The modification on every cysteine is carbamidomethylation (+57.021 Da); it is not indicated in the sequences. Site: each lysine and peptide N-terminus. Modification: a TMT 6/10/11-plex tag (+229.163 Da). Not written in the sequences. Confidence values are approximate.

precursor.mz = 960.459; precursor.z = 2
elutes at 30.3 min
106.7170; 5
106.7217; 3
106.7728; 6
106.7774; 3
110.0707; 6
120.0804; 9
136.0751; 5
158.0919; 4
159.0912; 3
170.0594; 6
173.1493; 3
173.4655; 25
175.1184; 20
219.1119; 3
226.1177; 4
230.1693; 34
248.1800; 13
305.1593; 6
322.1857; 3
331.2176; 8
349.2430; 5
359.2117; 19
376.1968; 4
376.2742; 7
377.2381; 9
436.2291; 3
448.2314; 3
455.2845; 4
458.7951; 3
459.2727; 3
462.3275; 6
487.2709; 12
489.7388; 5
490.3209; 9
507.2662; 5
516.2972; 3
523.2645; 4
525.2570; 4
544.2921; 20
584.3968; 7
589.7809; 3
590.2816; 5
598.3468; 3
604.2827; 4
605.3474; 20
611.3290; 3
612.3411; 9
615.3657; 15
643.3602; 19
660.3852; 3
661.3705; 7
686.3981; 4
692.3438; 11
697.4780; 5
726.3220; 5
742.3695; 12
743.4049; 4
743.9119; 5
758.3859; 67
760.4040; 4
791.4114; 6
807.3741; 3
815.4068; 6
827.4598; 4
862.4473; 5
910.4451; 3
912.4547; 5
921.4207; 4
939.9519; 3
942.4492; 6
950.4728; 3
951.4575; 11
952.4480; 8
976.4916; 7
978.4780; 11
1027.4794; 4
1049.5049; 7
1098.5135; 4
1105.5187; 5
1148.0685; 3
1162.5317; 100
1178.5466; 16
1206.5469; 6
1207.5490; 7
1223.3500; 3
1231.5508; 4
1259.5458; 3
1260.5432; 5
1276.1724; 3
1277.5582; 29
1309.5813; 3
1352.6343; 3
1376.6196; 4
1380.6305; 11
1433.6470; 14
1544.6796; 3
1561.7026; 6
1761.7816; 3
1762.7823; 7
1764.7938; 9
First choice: EQGVN(+0.98)GYAEMAFAFR (confident, 99%)
Modifications: deamidation on N5; Formula: C83[13C]4H127N20[15N]O26S; Calculated mass: 1918.9086 Da; Intensity explained: 60%; Cleavages seen: 13 of 14; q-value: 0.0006; Source protein: Phosphoribosylformylglycinamidine synthase (CTHT_0031290, G0S4K1); Protein positions: 1101-1115; Protein's organism: Chaetomium thermophilum; Stretches of unproven order: F12-A13
Peak annotations: 120.0804 F immonium, 136.0751 Y immonium, 158.0919 y1-NH3+, 175.1184 y1+, 219.1119 AF internal, 230.1693 cleaved tag, 305.1593 y2-NH3+, 322.1857 y2+, 331.2176 a1+, 359.2117 b1+, 376.1968 y3-NH3+, 459.2727 a2+, 487.2709 b2+, 516.2972 a3+, 523.2645 y4-NH3+, 544.2921 b3+, 611.3290 y5+, 615.3657 a4+, 643.3602 b4+, 742.3695 y6+, 758.3859 b5+, 815.4068 b6+, 942.4492 y8+, 950.4728 a7+, 951.4575 prec-H2O++, 978.4780 b7+, 1049.5049 b8+, 1105.5187 y9+, 1162.5317 y10+, 1178.5466 b9+, 1259.5458 y11-H2O+, 1260.5432 y11-NH3+, 1277.5582 y11+, 1309.5813 b10+, 1352.6343 a11+, 1376.6196 y12+, 1380.6305 b11+, 1433.6470 y13+, 1544.6796 y14-NH3+, 1561.7026 y14+

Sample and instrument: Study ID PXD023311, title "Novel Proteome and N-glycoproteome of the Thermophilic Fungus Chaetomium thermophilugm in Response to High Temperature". Organism(s): Thermochaetoides thermophila. Recorded for this sample: strain: CGMCC 3.17990; material: mycelium; medium: CCM medium; time: 3 days growth; temperature: 30, 50 and 55 °C mixed in one TMT set; fraction: 12. Protease for the digest: trypsin. Acquisition details: instrument Q Exactive Plus, fragmentation HCD.